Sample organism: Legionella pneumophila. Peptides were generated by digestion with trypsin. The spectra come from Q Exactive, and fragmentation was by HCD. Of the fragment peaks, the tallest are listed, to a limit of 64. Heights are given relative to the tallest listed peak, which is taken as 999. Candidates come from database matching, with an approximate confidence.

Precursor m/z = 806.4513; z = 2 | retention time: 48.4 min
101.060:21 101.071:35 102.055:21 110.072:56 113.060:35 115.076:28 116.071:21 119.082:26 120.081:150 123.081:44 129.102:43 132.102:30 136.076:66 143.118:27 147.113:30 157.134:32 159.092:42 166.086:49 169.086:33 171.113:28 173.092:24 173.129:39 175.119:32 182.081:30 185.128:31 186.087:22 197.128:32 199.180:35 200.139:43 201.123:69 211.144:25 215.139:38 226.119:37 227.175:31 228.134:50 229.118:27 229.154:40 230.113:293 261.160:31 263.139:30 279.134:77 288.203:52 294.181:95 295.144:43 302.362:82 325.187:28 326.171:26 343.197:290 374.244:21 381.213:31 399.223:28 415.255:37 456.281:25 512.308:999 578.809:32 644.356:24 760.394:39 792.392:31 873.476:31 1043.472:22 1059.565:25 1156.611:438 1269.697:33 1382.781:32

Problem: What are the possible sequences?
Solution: {"TQLLPWIEQISQR": "probable, 90%"}

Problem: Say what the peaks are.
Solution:
immonium Q	101.071
immonium E	102.055
immonium W	159.092
y1	175.119
b2	230.113
b3-18	325.187
b3-17	326.171
b3	343.197
b4	456.281
y9^2	578.809
y6	760.394
y7	873.476
y8	1059.565
y9	1156.611
y10	1269.697
y11	1382.781

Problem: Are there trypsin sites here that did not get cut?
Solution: Zero.

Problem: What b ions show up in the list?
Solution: b2, b3 and b4.

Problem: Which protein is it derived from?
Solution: GTPase Era (era, A0AAN5T060), residues 146 to 158.